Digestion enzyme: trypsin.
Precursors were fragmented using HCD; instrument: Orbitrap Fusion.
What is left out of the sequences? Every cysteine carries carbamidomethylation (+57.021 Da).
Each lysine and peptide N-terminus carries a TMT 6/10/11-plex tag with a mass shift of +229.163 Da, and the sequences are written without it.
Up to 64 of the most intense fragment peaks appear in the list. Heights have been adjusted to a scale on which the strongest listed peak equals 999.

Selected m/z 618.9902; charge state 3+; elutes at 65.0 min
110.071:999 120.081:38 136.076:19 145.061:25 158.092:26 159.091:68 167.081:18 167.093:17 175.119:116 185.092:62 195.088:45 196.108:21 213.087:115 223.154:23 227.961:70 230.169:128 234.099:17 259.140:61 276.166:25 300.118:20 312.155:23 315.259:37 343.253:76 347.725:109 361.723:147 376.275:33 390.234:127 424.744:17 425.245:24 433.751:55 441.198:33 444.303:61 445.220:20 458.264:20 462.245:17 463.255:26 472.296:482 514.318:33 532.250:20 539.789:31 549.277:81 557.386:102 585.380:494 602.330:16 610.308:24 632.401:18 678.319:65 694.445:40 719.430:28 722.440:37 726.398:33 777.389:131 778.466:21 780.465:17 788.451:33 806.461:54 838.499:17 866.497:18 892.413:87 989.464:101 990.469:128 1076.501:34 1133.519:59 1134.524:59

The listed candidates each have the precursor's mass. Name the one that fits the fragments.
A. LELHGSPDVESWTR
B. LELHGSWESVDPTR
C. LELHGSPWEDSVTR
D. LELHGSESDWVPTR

Option A, LELHGSPDVESWTR. Tally of matched b and y ions: 19 for A, 13 for B, 14 for C and 13 for D.

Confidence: 99%
Ion assignments:
ion	m/z
imm. H	110.071
int(GS)	145.061
y1-NH3+	158.092
imm. W	159.091
int(SP-H2O)	167.081
int(HG-CO)	167.093
y1+	175.119
int(SP)	185.092
int(HG)	195.088
int(PD)	213.087
cleaved tag	230.169
y2-NH3+	259.140
y2+	276.166
int(SPD)	300.118
int(PDV)	312.155
a1+	315.259
b1+	343.253
b4++	361.723
b5++	390.234
b6-H2O++	424.744
b6++	433.751
int(PDVE)	441.198
a2+	444.303
y3-NH3+	445.220
y3+	462.245
b2+	472.296
y4-NH3+	532.250
b8++	539.789
y4+	549.277
a3+	557.386
b3+	585.380
y5+	678.319
a4+	694.445
b4+	722.440
y6+	777.389
a6+	838.499
b6+	866.497
y7+	892.413
y8+	989.464
y9+	1076.501
y10+	1133.519
y10+ isotope	1134.524